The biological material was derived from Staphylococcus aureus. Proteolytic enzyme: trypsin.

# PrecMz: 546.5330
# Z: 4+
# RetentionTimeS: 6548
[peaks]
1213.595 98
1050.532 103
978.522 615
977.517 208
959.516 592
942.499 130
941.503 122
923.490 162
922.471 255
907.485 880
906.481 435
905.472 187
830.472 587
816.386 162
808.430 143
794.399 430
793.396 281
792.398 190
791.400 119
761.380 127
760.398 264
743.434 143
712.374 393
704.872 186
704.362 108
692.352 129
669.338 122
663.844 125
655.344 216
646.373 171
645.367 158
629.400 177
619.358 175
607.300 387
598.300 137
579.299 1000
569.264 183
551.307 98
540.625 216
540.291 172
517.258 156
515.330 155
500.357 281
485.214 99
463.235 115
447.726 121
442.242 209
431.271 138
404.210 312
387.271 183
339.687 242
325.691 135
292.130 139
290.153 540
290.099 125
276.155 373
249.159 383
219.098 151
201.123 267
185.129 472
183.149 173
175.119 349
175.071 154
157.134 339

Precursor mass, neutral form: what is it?
From (m/z − 1.00728) × 4 we get 2182.103 Da.

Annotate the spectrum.
y12++: 712.37
y10++: 607.30
y2-NH3+: 201.12
y8+: 922.47
y6+: 645.37
y9-NH3++: 517.26
b2+: 175.07
y7+: 808.43
y4+: 431.27
y10-H2O++: 598.30
b3+: 290.10
y11++: 663.84
y7-NH3+: 791.40
y9+: 1050.53
y10+: 1213.60

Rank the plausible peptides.
* SSDLKQTPLYQNYVDRGAK: 99%